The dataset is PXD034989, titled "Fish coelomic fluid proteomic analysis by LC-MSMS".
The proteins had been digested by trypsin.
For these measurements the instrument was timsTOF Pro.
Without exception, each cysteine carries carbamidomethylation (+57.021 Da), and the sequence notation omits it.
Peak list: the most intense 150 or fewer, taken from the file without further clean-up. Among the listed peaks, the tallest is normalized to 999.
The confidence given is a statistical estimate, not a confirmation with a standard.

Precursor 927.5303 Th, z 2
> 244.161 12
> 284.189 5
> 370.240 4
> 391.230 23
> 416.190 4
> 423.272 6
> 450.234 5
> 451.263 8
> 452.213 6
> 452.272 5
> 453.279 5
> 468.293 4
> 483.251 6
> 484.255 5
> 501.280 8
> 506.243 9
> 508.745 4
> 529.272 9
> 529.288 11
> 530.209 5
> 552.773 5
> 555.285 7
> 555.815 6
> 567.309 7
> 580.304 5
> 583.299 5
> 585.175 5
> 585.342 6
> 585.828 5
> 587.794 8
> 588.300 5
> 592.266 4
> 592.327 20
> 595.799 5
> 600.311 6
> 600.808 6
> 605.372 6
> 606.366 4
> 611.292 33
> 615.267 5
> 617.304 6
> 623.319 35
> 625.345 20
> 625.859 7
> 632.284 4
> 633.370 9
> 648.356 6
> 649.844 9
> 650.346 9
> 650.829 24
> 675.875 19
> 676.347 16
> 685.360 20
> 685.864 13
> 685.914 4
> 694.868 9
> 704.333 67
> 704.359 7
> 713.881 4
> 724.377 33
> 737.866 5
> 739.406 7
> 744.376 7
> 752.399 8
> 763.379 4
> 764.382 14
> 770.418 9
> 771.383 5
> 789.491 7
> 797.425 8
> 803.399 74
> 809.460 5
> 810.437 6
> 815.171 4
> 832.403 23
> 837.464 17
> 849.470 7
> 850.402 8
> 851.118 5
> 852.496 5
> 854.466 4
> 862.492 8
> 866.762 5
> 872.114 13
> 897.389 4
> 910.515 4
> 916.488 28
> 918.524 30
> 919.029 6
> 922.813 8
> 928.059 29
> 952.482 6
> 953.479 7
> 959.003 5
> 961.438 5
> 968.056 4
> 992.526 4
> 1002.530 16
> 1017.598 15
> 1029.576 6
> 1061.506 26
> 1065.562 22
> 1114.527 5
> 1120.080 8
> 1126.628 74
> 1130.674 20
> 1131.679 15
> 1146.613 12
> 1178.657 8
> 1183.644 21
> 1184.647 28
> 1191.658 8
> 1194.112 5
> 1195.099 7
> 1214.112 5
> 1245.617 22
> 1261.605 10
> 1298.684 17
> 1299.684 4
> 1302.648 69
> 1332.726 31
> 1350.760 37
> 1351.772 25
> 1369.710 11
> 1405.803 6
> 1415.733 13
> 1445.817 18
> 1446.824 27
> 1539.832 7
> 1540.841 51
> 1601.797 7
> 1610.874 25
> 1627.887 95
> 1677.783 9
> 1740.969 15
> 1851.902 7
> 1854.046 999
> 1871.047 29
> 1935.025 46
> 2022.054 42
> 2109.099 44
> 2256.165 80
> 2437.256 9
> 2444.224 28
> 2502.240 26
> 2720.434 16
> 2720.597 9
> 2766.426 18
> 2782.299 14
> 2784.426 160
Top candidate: ILSHCILVELATIFPK
Posterior probability: 99%
Competing matches: none in contention
Mods: only the fixed ones
Elemental formula: C87H144N20O22S
Calculated monoisotopic mass: 1853.0485 Da
Bonds covered: 15 of 15
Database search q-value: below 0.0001
Protein: Hemoglobin, alpha embryonic 5 (LOC116044345, A0A8C9ZAR4)
Precursor neutral mass: 1853.046 Da
Labelled peaks:
244.161 → y(2)+
391.230 → y(3)+
451.263 → b(4)+
583.299 → a(5)+
605.372 → y(5)+
611.292 → b(5)+
625.345 → b(11)++
675.875 → b(12)++
724.377 → b(6)+
789.491 → y(7)+
809.460 → a(7)+
837.464 → b(7)+
854.466 → b(15)++
918.524 → y(8)+
1017.598 → y(9)+
1065.562 → b(9)+
1130.674 → y(10)+
1131.679 → y(10)+ 13C
1178.657 → b(10)+
1332.726 → b(12)-H2O+
1350.760 → b(12)+
1351.772 → b(12)+ 13C
1445.817 → b(13)-H2O+
1446.824 → b(13)-H2O+ 13C
1540.841 → y(13)+
1610.874 → b(14)+
1627.887 → y(14)+
1740.969 → y(15)+
1854.046 → precursor+